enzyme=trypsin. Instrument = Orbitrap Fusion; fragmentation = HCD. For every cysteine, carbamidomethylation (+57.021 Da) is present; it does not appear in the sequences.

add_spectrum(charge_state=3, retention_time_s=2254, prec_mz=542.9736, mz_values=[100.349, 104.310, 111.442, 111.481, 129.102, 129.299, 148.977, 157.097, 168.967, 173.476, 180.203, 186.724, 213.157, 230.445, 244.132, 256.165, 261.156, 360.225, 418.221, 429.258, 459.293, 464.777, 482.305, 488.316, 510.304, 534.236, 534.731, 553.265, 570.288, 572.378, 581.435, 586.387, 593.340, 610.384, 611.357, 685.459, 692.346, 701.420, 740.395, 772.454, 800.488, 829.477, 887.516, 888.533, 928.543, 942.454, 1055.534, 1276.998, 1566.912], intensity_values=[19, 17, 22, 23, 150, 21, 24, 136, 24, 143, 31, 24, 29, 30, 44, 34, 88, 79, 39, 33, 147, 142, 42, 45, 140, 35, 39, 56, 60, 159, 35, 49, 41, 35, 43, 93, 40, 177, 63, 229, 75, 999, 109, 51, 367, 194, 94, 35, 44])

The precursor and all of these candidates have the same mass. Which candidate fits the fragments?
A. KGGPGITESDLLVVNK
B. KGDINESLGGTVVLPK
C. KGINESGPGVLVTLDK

A: KGGPGITESDLLVVNK.

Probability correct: 99%
Ions assigned:
- y1-H2O, 129.10
- y2-NH3, 244.13
- y2, 261.16
- y3, 360.23
- y4, 459.29
- b6, 510.30
- y5, 572.38
- b7-H2O, 593.34
- b7, 611.36
- y6, 685.46
- b8, 740.40
- y7, 800.49
- y8, 887.52
- b10, 942.45
- b11, 1055.53
Probably co-isolated: GVVGADLNVIK (2+), giving b2 157.10, b3 256.17, y6 701.42, y7 772.45, y8 829.48, y9 928.54